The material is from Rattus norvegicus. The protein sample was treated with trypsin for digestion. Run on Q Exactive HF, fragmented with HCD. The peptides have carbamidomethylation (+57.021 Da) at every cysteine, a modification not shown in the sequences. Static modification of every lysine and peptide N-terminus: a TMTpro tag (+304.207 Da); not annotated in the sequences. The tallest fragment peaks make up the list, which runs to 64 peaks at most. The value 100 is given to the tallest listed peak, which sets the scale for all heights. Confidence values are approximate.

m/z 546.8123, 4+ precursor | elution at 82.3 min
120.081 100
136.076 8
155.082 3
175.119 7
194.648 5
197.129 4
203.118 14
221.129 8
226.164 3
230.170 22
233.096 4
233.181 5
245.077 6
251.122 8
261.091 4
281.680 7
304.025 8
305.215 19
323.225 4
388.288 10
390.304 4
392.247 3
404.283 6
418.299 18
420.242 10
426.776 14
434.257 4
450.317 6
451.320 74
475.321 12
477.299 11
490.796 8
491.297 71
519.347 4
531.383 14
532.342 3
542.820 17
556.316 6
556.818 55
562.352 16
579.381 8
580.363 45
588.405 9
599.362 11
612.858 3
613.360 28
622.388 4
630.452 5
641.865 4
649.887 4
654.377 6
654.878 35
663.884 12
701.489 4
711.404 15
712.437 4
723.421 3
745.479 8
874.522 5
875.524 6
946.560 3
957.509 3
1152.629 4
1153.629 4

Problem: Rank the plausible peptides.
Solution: {"DKEMLTFMEK": "99%"}

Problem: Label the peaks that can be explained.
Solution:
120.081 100 immonium F
136.076 8 unknown
155.082 3 unknown
175.119 7 unknown
194.648 5 unknown
197.129 4 unknown
203.118 14 unknown
221.129 8 unknown
226.164 3 y1^2+
230.170 22 unknown
233.096 4 internal EM-28
233.181 5 unknown
245.077 6 unknown
251.122 8 unknown
261.091 4 internal EM
281.680 7 y2-18^2+
304.025 8 unknown
305.215 19 tag ion
323.225 4 unknown
388.288 10 unknown
390.304 4 unknown
392.247 3 a1
404.283 6 unknown
418.299 18 unknown
420.242 10 b1
426.776 14 b2^2+
434.257 4 unknown
450.317 6 unknown
451.320 74 y1
475.321 12 unknown
477.299 11 unknown
490.796 8 unknown
491.297 71 b3^2+
519.347 4 unknown
531.383 14 unknown
532.342 3 unknown
542.820 17 unknown
556.316 6 unknown
556.818 55 b4^2+
562.352 16 y2-18
579.381 8 unknown
580.363 45 y2
588.405 9 unknown
599.362 11 unknown
612.858 3 unknown
613.360 28 b5^2+
622.388 4 unknown
630.452 5 unknown
641.865 4 unknown
649.887 4 unknown
654.377 6 unknown
654.878 35 b6-18^2+
663.884 12 b6^2+
701.489 4 unknown
711.404 15 y3
712.437 4 unknown
723.421 3 unknown
745.479 8 unknown
874.522 5 unknown
875.524 6 unknown
946.560 3 unknown
957.509 3 unknown
1152.629 4 unknown
1153.629 4 unknown

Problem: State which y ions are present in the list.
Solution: y1, y2 and y3.

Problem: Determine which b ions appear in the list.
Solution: b1, b2, b3, b4, b5 and b6.

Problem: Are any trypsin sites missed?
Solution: After K2; 1 in total.

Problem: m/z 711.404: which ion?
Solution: The ion y3 gives the peak at m/z 711.404; it corresponds to the last 3 residues (MEK), charge 1+.